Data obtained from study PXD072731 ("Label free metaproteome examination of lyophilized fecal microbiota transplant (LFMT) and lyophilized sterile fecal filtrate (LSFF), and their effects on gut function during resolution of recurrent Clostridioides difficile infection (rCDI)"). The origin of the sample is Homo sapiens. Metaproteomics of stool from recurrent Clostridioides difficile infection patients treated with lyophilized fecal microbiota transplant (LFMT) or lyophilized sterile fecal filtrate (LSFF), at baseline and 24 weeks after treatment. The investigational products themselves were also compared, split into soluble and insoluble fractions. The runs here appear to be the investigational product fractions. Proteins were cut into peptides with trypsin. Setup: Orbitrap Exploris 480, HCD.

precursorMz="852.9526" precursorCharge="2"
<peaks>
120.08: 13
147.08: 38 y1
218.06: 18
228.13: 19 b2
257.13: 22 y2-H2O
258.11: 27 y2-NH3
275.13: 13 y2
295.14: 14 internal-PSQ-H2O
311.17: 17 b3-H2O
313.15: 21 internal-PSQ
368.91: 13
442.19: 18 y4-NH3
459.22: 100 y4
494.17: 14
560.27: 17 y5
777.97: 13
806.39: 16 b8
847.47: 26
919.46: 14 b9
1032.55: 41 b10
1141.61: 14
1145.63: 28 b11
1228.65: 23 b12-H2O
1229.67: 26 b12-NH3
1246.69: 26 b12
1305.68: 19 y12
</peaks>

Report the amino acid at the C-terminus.
It is glutamine (Q).

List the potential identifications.
LNTAPDGHLILTPSQQ
Chance of being right: 99%